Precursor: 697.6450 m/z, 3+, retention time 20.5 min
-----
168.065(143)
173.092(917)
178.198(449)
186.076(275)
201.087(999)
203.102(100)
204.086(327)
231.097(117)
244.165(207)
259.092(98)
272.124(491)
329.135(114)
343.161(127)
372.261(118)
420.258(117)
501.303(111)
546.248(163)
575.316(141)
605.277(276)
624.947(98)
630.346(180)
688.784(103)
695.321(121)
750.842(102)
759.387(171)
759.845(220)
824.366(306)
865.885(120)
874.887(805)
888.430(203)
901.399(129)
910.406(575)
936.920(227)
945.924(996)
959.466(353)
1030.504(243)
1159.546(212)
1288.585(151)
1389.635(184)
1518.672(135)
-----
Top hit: AEAATEETEEAAEEEEKPK
Estimated confidence: 99%
Calculated mass: 2089.9175 Da
Intensity explained: 80%
Bond coverage: 16 of 18
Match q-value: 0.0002
From protein: Uncharacterized protein (LOC112276990, A0A2K1IFS2)
Protein positions: 51-69
Measured neutral mass: 2089.913 Da
Peaks accounted for:
  173.092 a2
  201.087 b2
  203.102 internal-TE-CO
  231.097 internal-TE
  244.165 y2
  259.092 internal-EE
  272.124 b3
  343.161 b4
  372.261 y3
  501.303 y4
  630.346 y5
  695.321 y12++
  750.842 y13-H2O++
  759.387 y6
  759.845 y13++
  824.366 y14++
  865.885 y15-H2O++
  874.887 y15++
  888.430 y7
  901.399 y16-H2O++
  910.406 y16++
  936.920 y17-H2O++
  945.924 y17++
  959.466 y8
  1030.504 y9
  1159.546 y10
  1288.585 y11
  1389.635 y12
  1518.672 y13

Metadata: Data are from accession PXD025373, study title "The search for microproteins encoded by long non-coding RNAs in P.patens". The sample was taken from Physcomitrium patens. Experimental condition: material: gametophore; extract: endogenous peptides. Prep note: protease digestion skipped. Instrument: Q Exactive HF, HCD.